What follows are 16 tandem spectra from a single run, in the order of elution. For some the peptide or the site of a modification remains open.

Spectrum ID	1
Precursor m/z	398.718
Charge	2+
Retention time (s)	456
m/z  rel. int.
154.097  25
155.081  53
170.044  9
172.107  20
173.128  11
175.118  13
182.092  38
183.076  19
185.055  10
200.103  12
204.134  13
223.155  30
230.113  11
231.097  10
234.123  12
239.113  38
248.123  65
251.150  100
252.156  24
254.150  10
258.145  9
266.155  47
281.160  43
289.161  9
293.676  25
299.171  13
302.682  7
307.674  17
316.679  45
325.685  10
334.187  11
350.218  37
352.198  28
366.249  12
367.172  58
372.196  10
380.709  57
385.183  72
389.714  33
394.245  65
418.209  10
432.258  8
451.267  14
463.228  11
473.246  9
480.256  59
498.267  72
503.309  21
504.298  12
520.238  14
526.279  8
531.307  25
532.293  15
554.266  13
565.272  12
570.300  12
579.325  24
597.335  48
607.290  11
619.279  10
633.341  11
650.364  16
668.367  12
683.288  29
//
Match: QAVLHTQ (secure, 99%)
Explained intensity: 68%; Source protein: Protein MAM3 (MAM3, Q12296); Protein's organism: Saccharomyces cerevisiae; Peptide ends: one end was not made by the enzyme
Fragment matches:
- 248.123: y2
- 385.183: y3
- 498.267: y4
- 597.335: y5
- 668.367: y6
- 200.103: b2
- 299.171: b3
- 650.364: b6
- 325.685: b6²⁺
- 230.113: y2-H2O
- 231.097: y2-NH3
- 367.172: y3-H2O
- 480.256: y4-H2O
- 579.325: y5-H2O
- 182.092: b2-H2O
- 183.076: b2-NH3
- 281.160: b3-H2O
- 394.245: b4-H2O
- 531.307: b5-H2O
- 532.293: b5-NH3
- 266.155: b5-H2O²⁺
- 633.341: b6-NH3
- 316.679: b6-H2O²⁺
- 172.107: a2
- 389.714: p-H2O²⁺
- 223.155: internal LH-CO
- 239.113: internal HT
- 251.150: internal LH
- 334.187: internal LHT-H2O
- 350.218: internal VLH
- 352.198: internal LHT
- 451.267: internal VLHT

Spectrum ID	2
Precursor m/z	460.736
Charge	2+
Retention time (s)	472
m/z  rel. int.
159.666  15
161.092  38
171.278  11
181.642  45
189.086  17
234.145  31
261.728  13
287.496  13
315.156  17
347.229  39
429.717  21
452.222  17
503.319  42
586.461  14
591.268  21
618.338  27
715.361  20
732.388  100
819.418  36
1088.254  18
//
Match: TSNN[+0.9840]GVLSK (secure, 98%)
Explained intensity: 61%; Source protein: 1-phosphatidylinositol 3-phosphate 5-kinase FAB1 (FAB1, P34756); Protein's organism: Saccharomyces cerevisiae
Fragment matches:
- 234.145: y2
- 347.229: y3
- 503.319: y5
- 732.388: y7
- 819.418: y8
- 189.086: b2
- 715.361: y7-NH3
- 161.092: a2
- 452.222: p-NH3²⁺

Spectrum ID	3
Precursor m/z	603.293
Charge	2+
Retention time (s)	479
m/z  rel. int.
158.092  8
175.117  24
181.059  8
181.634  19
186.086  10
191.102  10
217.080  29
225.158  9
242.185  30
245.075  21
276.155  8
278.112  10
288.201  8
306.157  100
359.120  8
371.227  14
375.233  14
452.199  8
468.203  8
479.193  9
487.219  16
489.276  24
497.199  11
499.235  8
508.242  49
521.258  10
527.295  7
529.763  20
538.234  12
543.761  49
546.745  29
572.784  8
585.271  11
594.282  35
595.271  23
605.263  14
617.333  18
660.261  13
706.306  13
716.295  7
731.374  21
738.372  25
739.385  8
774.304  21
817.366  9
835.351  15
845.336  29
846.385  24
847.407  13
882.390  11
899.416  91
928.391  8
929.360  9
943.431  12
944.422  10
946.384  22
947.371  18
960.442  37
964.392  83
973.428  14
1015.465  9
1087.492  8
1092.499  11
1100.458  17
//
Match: LKEETHYNAT (secure, 99%)
Explained intensity: 37%; Source protein: Endoplasmic reticulum junction formation protein lunapark (LNP1, P38878); Protein's organism: Saccharomyces cerevisiae; Peptide ends: one end was not made by the enzyme
Fragment matches:
- 191.102: y2
- 468.203: y4
- 605.263: y5
- 706.306: y6
- 835.351: y7
- 964.392: y8
- 1092.499: y9
- 546.745: y9²⁺
- 242.185: b2
- 371.227: b3
- 738.372: b6
- 1015.465: b8
- 508.242: b8²⁺
- 543.761: b9²⁺
- 946.384: y8-H2O
- 947.371: y8-NH3
- 538.234: y9-NH3²⁺
- 225.158: b2-NH3
- 499.235: b8-H2O²⁺
- 594.282: p-H2O²⁺
- 497.199: internal EETH

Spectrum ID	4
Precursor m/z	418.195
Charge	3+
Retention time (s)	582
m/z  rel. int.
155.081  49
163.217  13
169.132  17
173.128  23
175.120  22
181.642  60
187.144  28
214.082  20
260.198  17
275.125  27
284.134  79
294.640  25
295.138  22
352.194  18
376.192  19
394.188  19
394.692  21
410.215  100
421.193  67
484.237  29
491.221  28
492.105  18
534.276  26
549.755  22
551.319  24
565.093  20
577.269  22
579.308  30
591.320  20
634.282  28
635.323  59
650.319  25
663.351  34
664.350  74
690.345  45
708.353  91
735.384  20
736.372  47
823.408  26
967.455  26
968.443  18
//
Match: GPMGSSTTLHHQ (secure, 99%)
Explained intensity: 30%; Source protein: Target of rapamycin complex 1 subunit TCO89 (TCO89, Q08921); Protein's organism: Saccharomyces cerevisiae; Peptide ends: one end was not made by the enzyme
Fragment matches:
- 284.134: y2
- 421.193: y3
- 534.276: y4
- 635.323: y5
- 736.372: y6
- 823.408: y7
- 967.455: y9
- 549.755: y10²⁺
- 155.081: b2
- 352.194: internal TLH

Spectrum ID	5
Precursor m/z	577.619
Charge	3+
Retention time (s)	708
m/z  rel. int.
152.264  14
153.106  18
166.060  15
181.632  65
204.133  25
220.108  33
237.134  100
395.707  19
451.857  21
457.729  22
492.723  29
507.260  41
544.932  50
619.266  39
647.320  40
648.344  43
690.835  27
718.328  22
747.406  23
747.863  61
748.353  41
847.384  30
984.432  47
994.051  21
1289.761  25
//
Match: VHNSPLVHEVN[+0.9840]GNEGK (favoured, 70%); alternatively VHNSPLVHEVNGN[+0.9840]EGK (outside chance, 20%)
The site of the modification is ambiguous.
Source protein: DUB-associated factor 1 (DUF1, Q99247); Protein's organism: Saccharomyces cerevisiae
Fragment matches (top candidate):
- 204.133: y2
- 619.266: y6
- 718.328: y7
- 847.384: y8
- 984.432: y9
- 492.723: y9²⁺
- 647.320: y12²⁺
- 690.835: y13²⁺
- 747.863: y14²⁺
- 237.134: b2
- 648.344: b6
- 747.406: b7
- 507.260: b9²⁺

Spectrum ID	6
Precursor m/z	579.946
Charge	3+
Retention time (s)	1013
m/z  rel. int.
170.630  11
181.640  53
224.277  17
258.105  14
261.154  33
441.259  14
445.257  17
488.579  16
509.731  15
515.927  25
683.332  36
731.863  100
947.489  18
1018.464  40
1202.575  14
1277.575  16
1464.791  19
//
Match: SSTPPLHPSEVTEDNK (probable, 90%)
Explained intensity: 52%; Source protein: Vacuolar protein sorting-associated protein 62 (VPS62, P53285); Protein's organism: Saccharomyces cerevisiae; Peptide ends: one end was not made by the enzyme
Fragment matches:
- 261.154: y2
- 1018.464: y9
- 509.731: y9²⁺
- 683.332: y12²⁺
- 731.863: y13²⁺
- 258.105: b3-H2O

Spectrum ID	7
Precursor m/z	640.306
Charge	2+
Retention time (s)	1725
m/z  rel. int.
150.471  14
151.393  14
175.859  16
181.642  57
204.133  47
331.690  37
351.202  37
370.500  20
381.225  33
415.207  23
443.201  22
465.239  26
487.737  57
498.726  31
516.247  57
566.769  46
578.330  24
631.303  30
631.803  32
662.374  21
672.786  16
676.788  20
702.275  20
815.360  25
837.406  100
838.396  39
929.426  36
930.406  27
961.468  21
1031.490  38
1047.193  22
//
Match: FTGHGSDINFGK (secure, 99%)
Explained intensity: 58%; Source protein: V-type proton ATPase subunit c'' (VMA16, P23968); Protein's organism: Saccharomyces cerevisiae; Peptide ends: one end was not made by the enzyme
Fragment matches:
- 204.133: y2
- 351.202: y3
- 465.239: y4
- 578.330: y5
- 837.406: y8
- 487.737: y9²⁺
- 1031.490: y10
- 516.247: y10²⁺
- 566.769: y11²⁺
- 443.201: b4
- 702.275: b7
- 815.360: b8
- 415.207: a4
- 631.303: p-H2O²⁺
- 631.803: p-NH3²⁺

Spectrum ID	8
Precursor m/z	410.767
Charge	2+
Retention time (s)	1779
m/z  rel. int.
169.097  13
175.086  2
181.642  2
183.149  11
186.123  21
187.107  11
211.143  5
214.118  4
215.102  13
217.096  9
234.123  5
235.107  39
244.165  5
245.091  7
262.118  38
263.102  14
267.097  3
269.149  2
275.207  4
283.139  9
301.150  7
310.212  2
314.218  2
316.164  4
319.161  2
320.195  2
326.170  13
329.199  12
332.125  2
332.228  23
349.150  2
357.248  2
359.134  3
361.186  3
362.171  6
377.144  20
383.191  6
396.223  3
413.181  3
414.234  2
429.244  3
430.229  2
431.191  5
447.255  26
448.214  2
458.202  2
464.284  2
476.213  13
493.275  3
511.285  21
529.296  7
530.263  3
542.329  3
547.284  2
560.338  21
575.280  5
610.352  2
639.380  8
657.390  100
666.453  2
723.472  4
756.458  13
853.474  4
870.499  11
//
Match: PGPLVLPK (uncertain, 50%)
Fragment matches:
- 244.165: y2
- 357.248: y3
- 666.453: y6
- 723.472: y7
- 464.284: b5
- 234.123: b3-H2O

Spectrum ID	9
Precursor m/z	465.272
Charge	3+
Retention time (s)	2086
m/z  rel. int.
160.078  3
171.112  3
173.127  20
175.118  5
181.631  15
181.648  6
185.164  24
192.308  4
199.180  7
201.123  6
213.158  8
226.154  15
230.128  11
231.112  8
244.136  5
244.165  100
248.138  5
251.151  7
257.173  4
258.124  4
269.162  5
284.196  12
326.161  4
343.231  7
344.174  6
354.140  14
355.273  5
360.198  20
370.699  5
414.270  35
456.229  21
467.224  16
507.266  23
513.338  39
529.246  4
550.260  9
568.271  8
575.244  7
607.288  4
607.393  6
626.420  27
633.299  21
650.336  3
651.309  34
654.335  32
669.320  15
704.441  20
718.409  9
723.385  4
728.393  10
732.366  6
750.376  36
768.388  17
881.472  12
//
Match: SEHLTTVLVAVPK (secure, 99%)
Explained intensity: 62%; Source protein: V-type proton ATPase subunit C (VMA5, P31412); Protein's organism: Saccharomyces cerevisiae; Peptide ends: one end was not made by the enzyme
Fragment matches:
- 244.165: y2
- 343.231: y3
- 414.270: y4
- 513.338: y5
- 257.173: y5²⁺
- 626.420: y6
- 354.140: b3
- 467.224: b4
- 568.271: b5
- 669.320: b6
- 768.388: b7
- 881.472: b8
- 226.154: y2-H2O
- 550.260: b5-H2O
- 651.309: b6-H2O
- 326.161: b6-H2O²⁺
- 750.376: b7-H2O
- 171.112: internal VA
- 173.127: internal TV-CO
- 185.164: internal VL-CO
- 201.123: internal TV
- 213.158: internal VL
- 251.151: internal HL
- 284.196: internal LVA

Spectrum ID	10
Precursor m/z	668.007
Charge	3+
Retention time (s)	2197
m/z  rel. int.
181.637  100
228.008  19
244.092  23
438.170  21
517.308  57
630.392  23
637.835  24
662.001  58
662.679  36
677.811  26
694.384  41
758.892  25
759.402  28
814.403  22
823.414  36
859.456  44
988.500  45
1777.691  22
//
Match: QDIEELTK[+57.0215]ENDITIQR (favoured, 75%)
Fragment matches:
- 517.308: y4
- 630.392: y5
- 859.456: y7
- 988.500: y8
- 637.835: y10²⁺
- 694.384: y11²⁺
- 758.892: y12²⁺
- 823.414: y13²⁺
- 244.092: b2
- 814.403: y13-H2O²⁺
- 677.811: b11-H2O²⁺
- 662.001: p-H2O³⁺

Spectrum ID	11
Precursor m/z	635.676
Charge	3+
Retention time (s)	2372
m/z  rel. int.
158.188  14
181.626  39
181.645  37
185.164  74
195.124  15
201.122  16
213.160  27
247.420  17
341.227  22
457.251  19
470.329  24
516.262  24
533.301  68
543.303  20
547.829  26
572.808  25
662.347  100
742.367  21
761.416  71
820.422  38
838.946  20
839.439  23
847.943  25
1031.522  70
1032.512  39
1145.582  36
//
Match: VINQHLDPNIVESVTAR (probable, 90%)
Explained intensity: 58%; Source protein: SAGA complex/transcription factor TFIID complex subunit TAF5 (TAF5, P38129); Protein's organism: Saccharomyces cerevisiae; Peptide ends: one end was not made by the enzyme
Fragment matches:
- 533.301: y5
- 662.347: y6
- 761.416: y7
- 543.303: y10²⁺
- 213.160: b2
- 820.422: b7
- 1031.522: b9
- 516.262: b9²⁺
- 572.808: b10²⁺
- 185.164: a2
- 201.122: internal VT

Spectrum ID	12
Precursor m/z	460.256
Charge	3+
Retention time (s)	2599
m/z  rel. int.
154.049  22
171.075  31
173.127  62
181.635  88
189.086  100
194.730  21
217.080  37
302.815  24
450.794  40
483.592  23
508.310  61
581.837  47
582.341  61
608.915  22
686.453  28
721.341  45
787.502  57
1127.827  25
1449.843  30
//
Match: SEFDLTK[+57.0215]LQLK (favoured, 65%); alternatively SEFDLTKLQLK[+57.0215] (outside chance, 5%)
The site of the modification is ambiguous.
Fragment matches (top candidate):
- 686.453: y5
- 787.502: y6
- 450.794: y7²⁺
- 508.310: y8²⁺
- 581.837: y9²⁺
- 217.080: b2
- 189.086: a2
- 582.341: y9²⁺ isotope

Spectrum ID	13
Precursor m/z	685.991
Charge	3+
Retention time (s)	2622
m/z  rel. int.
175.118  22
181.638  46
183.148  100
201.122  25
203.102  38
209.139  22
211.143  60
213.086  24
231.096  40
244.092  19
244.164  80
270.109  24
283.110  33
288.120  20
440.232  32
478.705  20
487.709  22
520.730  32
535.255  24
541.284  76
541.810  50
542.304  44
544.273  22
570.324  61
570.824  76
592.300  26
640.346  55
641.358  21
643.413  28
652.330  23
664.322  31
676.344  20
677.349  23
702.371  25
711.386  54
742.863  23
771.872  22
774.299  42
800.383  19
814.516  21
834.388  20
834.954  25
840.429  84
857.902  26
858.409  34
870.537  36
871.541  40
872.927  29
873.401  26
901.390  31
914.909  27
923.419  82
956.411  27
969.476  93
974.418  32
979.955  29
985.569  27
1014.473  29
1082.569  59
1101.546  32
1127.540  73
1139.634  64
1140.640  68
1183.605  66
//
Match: PLMDDSDVTLEEAVTHQR (secure, 99%)
Explained intensity: 44%; Source protein: Diacylglycerol pyrophosphate phosphatase 1 (DPP1, Q05521); Protein's organism: Saccharomyces cerevisiae
Fragment matches:
- 175.118: y1
- 440.232: y3
- 541.284: y4
- 640.346: y5
- 711.386: y6
- 840.429: y7
- 969.476: y8
- 1082.569: y9
- 1183.605: y10
- 592.300: y10²⁺
- 742.863: y13²⁺
- 800.383: y14²⁺
- 857.902: y15²⁺
- 923.419: y16²⁺
- 979.955: y17²⁺
- 211.143: b2
- 774.299: b7
- 974.418: b9
- 914.909: y16-NH3²⁺
- 956.411: b9-H2O
- 183.148: a2
- 201.122: internal VT
- 858.409: y15²⁺ isotope

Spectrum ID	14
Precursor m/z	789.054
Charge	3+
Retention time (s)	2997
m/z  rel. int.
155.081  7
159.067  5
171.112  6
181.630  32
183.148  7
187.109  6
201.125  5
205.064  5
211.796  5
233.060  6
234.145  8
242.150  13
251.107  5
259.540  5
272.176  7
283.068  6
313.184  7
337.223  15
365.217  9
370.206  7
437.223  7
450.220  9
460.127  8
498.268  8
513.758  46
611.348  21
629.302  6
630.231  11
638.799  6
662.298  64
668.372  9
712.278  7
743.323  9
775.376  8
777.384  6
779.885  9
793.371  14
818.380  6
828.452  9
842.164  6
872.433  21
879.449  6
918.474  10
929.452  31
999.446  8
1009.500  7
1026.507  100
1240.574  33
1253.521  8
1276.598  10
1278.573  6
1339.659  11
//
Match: IQAGQLGLDDNDVPGPLPDTDSK (secure, 99%)
Explained intensity: 63%; Source protein: Nucleoporin POM34 (POM34, Q12445); Protein's organism: Saccharomyces cerevisiae
Fragment matches:
- 234.145: y2
- 450.220: y4
- 662.298: y6
- 775.376: y7
- 872.433: y8
- 929.452: y9
- 1026.507: y10
- 513.758: y10²⁺
- 242.150: b2
- 313.184: b3
- 370.206: b4
- 498.268: b5
- 611.348: b6
- 668.372: b7
- 1240.574: b12
- 1339.659: b13
- 879.449: b9-NH3
- 155.081: internal PG
- 171.112: internal LG
- 365.217: internal PGPL
- 460.127: internal DDND

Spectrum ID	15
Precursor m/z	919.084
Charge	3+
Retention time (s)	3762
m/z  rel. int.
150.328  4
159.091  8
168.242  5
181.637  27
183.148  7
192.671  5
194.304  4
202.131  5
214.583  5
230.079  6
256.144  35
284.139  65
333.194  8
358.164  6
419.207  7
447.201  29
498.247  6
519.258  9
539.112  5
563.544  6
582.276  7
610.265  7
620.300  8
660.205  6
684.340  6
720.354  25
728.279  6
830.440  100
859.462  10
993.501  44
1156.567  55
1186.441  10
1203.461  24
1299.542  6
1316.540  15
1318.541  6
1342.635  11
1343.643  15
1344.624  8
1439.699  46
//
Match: VSEDLADNDDEIPWYYPLTGEWK (probable, 90%)
Explained intensity: 78%; Source protein: Sterol 24-C-methyltransferase ERG6 (ERG6, P25087); Protein's organism: Saccharomyces cerevisiae; Peptide ends: one end was not made by the enzyme
Fragment matches:
- 333.194: y2
- 519.258: y4
- 620.300: y5
- 830.440: y7
- 993.501: y8
- 1156.567: y9
- 1342.635: y10
- 1439.699: y11
- 720.354: y11²⁺
- 1203.461: b11
- 1316.540: b12
- 1186.441: b11-NH3
- 230.079: internal DN
- 256.144: internal PW-CO
- 284.139: internal PW
- 447.201: internal PWY
- 610.265: internal PWYY
- 159.091: imm(W)
- 1343.643: y10 isotope

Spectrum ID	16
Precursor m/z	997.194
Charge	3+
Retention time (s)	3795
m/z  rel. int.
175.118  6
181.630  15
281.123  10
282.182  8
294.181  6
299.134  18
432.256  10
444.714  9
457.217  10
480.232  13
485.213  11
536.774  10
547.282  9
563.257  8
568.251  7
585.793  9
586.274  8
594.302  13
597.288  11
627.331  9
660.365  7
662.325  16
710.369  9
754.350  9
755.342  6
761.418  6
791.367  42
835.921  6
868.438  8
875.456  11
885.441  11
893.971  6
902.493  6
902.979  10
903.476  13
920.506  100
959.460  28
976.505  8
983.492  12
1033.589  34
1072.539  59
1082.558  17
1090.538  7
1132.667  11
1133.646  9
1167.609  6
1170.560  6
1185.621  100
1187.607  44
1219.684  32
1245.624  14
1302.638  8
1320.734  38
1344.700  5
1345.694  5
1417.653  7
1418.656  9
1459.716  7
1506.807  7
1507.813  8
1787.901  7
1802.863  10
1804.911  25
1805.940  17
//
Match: PAHEQVEPALIPSNWTSVIPLLTSDFK (secure, 99%)
Explained intensity: 64%; Source protein: ISWI one complex protein 3 (IOC3, P43596); Protein's organism: Saccharomyces cerevisiae
Fragment matches:
- 294.181: y2
- 597.288: y5
- 710.369: y6
- 920.506: y8
- 1033.589: y9
- 1132.667: y10
- 1219.684: y11
- 1320.734: y12
- 1506.807: y13
- 902.979: y16²⁺
- 563.257: b5
- 662.325: b6
- 791.367: b7
- 444.714: b8²⁺
- 959.460: b9
- 480.232: b9²⁺
- 1072.539: b10
- 536.774: b10²⁺
- 1185.621: b11
- 902.493: y8-H2O
- 903.476: y8-NH3
- 893.971: y16-H2O²⁺
- 1167.609: b11-H2O
- 281.123: internal PSN-H2O
- 282.182: internal PAL
- 299.134: internal PSN
- 485.213: internal PSNW
- 627.331: internal PLLTSD
- 1507.813: y13 isotope

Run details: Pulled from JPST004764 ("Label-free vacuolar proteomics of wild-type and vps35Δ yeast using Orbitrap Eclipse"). The sample was sourced from Saccharomyces cerevisiae. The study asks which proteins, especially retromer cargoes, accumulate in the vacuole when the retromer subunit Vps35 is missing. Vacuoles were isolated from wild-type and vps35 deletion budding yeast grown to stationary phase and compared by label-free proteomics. Vacuole isolation from stationary-phase cells; digestion with the Preomics iST kit; label-free DDA on an Orbitrap Eclipse with FAIMS (-45/-65 V); Proteome Discoverer search against UniProt yeast, 1% FDR. Sample details: strain: BY4741; material: isolated vacuoles; genotype: vps35 deletion; time: stationary phase. The enzyme used for digestion was trypsin. For these measurements the instrument was Orbitrap Eclipse and fragmentation was done by HCD.